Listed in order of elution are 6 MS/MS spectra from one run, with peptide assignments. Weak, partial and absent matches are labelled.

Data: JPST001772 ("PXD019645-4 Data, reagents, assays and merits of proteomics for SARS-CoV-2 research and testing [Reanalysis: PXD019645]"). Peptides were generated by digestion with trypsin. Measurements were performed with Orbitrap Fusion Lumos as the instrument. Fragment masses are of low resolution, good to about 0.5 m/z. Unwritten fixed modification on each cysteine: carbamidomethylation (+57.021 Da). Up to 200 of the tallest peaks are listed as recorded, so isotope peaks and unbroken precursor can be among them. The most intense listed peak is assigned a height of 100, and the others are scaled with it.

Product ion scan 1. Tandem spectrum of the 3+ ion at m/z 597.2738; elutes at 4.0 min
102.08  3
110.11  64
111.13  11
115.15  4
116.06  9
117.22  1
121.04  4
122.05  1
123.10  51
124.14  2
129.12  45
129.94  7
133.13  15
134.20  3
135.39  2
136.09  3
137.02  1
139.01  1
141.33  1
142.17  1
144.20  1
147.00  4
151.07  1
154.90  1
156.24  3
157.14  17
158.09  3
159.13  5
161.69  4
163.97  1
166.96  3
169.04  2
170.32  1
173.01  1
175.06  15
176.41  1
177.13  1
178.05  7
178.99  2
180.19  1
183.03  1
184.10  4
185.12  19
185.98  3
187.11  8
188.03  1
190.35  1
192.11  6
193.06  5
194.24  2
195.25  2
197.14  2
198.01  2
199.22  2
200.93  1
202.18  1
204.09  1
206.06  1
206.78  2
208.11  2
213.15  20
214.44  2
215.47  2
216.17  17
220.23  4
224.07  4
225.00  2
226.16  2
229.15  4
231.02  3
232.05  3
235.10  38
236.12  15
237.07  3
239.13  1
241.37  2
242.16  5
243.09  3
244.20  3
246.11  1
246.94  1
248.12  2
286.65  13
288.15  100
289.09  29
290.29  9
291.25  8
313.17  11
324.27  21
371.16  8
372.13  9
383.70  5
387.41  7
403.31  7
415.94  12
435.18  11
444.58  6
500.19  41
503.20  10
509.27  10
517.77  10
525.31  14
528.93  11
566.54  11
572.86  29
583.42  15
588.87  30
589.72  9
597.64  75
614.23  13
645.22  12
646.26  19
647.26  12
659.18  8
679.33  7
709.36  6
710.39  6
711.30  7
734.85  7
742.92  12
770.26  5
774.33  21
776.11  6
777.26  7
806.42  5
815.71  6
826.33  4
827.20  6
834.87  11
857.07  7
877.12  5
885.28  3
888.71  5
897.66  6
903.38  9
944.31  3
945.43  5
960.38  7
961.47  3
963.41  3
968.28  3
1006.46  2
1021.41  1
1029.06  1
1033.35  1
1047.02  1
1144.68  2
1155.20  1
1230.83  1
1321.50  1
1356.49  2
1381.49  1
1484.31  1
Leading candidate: no peptide assigned

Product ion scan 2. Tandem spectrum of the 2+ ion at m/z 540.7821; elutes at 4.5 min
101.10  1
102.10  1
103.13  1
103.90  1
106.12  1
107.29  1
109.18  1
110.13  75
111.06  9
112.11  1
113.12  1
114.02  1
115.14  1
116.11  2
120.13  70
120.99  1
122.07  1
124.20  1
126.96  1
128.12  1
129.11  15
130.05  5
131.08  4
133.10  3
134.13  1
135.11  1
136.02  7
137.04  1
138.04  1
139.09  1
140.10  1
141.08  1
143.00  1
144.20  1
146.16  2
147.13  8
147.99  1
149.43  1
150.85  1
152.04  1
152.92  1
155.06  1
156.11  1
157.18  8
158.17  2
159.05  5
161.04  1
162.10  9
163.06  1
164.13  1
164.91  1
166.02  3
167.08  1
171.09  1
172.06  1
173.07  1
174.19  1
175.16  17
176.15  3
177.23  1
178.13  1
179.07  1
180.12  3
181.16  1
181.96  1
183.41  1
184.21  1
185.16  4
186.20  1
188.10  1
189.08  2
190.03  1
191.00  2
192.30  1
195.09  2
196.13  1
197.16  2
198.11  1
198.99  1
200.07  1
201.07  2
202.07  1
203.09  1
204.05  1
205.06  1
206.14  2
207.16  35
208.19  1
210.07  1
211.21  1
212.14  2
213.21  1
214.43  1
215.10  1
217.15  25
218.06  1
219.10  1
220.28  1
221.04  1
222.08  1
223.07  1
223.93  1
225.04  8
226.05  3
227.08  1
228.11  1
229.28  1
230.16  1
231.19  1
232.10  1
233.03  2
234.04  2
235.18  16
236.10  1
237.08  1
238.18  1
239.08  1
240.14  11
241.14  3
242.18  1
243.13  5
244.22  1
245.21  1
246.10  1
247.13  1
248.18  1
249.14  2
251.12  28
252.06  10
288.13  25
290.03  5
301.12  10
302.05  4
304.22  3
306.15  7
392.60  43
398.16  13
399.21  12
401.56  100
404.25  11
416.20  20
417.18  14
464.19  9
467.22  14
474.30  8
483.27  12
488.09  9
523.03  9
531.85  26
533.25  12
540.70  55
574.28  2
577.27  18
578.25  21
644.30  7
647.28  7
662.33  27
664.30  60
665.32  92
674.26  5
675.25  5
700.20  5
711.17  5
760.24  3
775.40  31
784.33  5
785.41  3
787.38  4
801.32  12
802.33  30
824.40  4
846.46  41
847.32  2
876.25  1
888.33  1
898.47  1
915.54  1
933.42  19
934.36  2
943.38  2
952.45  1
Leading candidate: FSALEEKEK
P(correct): 98%
Marked peaks: y1 at 147.13 | y3 at 404.25 | y4 at 533.25 | y5 at 662.33 | y6 at 775.40 | y7 at 846.46 | y8 at 933.42 | y8++ at 467.22 | b2 at 235.18 | b3 at 306.15 | y1-H2O at 129.11 | y5-H2O at 644.30 | b2-H2O at 217.15 | b3-H2O at 288.13 | b7-H2O at 787.38 | a2 at 207.16 | precursor-H2O++ at 531.85 | y7 iso1 at 847.32

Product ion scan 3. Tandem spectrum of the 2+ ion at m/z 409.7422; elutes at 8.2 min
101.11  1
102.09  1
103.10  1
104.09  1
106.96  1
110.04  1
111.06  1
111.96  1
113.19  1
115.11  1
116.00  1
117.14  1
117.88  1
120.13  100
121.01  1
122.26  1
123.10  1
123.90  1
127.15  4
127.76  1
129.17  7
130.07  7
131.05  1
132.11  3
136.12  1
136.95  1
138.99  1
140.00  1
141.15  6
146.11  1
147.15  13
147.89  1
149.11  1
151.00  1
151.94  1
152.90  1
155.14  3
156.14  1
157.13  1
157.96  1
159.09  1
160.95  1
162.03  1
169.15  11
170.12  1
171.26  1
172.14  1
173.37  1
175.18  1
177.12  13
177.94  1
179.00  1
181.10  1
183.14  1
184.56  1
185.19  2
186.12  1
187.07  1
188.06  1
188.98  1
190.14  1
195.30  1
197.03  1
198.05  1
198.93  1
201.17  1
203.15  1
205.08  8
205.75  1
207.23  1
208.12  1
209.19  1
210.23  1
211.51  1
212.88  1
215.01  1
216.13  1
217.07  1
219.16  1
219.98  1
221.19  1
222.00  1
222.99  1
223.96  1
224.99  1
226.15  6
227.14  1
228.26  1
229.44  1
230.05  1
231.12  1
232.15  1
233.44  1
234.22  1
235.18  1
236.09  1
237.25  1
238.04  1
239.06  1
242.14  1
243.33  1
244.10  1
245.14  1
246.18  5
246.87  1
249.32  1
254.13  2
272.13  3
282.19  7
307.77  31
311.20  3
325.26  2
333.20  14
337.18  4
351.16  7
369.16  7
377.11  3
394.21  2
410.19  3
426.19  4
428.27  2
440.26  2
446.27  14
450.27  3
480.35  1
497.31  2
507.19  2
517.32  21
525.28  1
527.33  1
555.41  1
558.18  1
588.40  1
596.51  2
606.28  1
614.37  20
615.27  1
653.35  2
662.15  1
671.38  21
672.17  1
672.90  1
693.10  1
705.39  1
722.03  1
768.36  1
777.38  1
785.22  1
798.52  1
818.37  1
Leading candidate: FGPALSVK
P(correct): 98%
Marked peaks: y1 at 147.15 | y2 at 246.18 | y3 at 333.20 | y4 at 446.27 | y5 at 517.32 | y6 at 614.37 | y6++ at 307.77 | y7 at 671.38 | b2 at 205.08 | y1-H2O at 129.17 | a2 at 177.12 | y6 iso1 at 615.27

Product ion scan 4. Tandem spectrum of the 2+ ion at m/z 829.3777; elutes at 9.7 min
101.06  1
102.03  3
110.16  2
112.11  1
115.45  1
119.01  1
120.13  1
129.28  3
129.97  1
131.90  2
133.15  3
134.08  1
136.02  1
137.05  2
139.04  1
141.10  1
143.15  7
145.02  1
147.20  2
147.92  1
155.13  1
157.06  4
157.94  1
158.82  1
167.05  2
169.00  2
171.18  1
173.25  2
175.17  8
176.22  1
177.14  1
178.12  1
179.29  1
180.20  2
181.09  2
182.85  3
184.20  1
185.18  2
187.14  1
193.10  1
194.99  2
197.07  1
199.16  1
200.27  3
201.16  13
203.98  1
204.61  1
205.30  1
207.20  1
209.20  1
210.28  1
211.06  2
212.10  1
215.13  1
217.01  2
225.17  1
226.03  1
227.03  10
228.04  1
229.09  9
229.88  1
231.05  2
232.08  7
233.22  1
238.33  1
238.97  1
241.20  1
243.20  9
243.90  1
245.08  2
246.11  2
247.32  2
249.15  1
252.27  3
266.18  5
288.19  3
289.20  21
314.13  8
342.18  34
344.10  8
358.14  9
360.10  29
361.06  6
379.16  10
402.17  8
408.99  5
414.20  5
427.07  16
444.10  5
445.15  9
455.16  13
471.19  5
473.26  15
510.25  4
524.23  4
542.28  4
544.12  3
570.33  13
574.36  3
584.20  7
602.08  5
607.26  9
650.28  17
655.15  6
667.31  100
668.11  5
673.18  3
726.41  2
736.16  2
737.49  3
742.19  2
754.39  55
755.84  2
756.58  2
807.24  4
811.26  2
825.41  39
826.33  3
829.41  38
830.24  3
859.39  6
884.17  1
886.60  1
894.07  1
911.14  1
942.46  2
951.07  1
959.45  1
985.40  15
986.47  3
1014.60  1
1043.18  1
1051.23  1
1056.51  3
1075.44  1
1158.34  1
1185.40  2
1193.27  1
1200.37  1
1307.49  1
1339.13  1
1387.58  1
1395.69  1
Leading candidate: EDDLEACASPPALGGR
P(correct): 99%
Marked peaks: y1 at 175.17 | y2 at 232.08 | y3 at 289.20 | y4 at 402.17 | y6 at 570.33 | y7 at 667.31 | y8 at 754.39 | y9 at 825.41 | y10 at 985.40 | y11 at 1056.51 | b2 at 245.08 | b3 at 360.10 | b5 at 602.08 | b6 at 673.18 | y1-H2O at 157.06 | y8-NH3 at 737.49 | b2-H2O at 227.03 | b3-H2O at 342.18 | b5-H2O at 584.20 | b6-H2O at 655.15 | a1 at 102.03 | a2 at 217.01 | a4 at 445.15 | a5 at 574.36 | b4-H2O or y5-H2O at 455.16 | y5 or b4 at 473.26 | y7-NH3 or y13++ at 650.28 | b3 iso1 at 361.06 | y9 iso1 at 826.33 | y10 iso1 at 986.47

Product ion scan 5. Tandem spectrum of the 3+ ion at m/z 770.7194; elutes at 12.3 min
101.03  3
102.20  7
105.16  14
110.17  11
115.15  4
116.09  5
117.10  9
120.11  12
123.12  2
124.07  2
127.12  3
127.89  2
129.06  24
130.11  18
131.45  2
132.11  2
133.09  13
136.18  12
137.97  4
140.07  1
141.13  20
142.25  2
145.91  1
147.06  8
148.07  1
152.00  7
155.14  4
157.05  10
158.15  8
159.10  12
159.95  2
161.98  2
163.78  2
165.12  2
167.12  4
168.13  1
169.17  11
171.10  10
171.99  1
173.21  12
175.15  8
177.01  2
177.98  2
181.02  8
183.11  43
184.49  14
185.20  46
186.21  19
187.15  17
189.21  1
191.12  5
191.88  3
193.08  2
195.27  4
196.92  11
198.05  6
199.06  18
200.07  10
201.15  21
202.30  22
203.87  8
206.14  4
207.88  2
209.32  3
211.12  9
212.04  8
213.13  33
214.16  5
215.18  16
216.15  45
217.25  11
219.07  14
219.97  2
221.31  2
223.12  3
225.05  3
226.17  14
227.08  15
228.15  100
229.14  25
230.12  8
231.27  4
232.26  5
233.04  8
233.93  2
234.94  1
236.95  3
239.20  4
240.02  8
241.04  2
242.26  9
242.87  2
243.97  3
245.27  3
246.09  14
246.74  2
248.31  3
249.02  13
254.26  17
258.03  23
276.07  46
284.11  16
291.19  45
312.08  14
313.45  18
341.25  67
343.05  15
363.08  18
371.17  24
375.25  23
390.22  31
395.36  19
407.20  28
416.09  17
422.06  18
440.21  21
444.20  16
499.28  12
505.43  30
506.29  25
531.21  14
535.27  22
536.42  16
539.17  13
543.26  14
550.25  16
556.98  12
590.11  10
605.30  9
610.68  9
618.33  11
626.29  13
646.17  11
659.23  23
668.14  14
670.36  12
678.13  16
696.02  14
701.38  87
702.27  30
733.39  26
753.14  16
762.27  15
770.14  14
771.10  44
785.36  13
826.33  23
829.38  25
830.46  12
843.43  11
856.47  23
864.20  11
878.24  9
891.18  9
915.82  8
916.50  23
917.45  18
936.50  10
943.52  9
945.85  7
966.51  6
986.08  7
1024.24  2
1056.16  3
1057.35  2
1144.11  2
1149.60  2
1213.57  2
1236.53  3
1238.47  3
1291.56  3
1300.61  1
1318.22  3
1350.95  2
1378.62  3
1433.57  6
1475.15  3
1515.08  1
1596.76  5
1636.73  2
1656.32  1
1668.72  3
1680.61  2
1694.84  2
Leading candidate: none found

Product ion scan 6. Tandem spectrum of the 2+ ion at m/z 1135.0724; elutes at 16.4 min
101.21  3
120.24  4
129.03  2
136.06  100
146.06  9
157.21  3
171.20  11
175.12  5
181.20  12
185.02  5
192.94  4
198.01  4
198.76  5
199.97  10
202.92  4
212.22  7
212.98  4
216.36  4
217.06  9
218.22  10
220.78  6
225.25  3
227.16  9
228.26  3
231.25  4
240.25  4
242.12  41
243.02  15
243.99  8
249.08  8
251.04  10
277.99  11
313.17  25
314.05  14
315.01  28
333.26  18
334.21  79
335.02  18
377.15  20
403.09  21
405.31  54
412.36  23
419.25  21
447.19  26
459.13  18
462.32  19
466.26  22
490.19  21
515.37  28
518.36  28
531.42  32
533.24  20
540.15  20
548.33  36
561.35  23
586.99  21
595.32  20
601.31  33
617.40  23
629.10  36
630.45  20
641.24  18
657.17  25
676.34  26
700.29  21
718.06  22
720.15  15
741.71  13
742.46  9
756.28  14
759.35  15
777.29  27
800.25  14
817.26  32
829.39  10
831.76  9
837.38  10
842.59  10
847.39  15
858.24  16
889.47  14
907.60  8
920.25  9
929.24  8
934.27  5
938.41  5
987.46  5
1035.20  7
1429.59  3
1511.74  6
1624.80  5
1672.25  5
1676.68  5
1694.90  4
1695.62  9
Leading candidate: LGYLQALVTEFQETQSQDAK
P(correct): 90%
Marked peaks: y2 at 218.22 | y3 at 333.26 | y5 at 548.33 | y6 at 676.34 | y7 at 777.29 | y15 at 1694.90 | b2 at 171.20 | b3 at 334.21 | b4 at 447.19 | y1-H2O at 129.03 | y8-NH3 at 889.47 | y15-H2O at 1676.68 | a4 at 419.25 | b7 or y7-H2O at 759.35 | immonium F at 120.24 | immonium Y at 136.06